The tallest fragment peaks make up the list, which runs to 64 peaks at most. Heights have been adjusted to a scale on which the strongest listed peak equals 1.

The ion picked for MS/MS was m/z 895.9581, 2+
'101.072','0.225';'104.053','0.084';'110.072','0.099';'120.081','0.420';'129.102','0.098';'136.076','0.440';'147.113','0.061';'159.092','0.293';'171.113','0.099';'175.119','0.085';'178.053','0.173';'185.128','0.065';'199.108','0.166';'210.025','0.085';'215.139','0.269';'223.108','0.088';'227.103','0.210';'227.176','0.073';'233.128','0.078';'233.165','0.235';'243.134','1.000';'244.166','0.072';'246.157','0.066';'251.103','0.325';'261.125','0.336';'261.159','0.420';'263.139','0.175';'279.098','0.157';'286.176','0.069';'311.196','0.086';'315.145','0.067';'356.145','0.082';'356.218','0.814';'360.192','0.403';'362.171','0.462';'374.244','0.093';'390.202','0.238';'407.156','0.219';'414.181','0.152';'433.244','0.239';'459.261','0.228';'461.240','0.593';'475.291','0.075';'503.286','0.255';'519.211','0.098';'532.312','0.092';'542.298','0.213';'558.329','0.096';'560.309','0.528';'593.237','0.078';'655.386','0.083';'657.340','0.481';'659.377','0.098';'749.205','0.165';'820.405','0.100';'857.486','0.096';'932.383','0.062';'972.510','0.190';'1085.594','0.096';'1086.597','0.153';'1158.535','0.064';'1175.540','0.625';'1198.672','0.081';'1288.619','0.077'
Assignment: LELFLPEEYPMNAPK (confidence 0.99)
Mods: none
Formula: C84H127N17O24S
Calculated monoisotopic mass: 1789.8961 Da
Precursor mass error: +3.1 ppm
Bond coverage: 8 of 14
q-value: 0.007
Residues whose order the peaks leave open: L1-E2, P6-E8, P10-A13
Marked peaks:
- 104.053: imm M
- 120.081: imm F
- 129.102: y1-18
- 136.076: imm Y
- 147.113: y1
- 215.139: a2
- 243.134: b2
- 244.166: y2
- 356.145: PEE internal
- 356.218: b3
- 374.244: LFL internal
- 390.202: ELF internal
- 414.181: PMNA internal
- 475.291: a4
- 503.286: b4
- 519.211: PEEY internal
- 657.340: y6
- 820.405: y7
- 1175.540: y10
- 1288.619: y11

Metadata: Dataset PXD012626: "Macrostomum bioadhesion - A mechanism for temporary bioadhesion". Source species: Macrostomum lignano. The protease used was trypsin. Spectra were acquired by HCD fragmentation; the instrument was Q Exactive.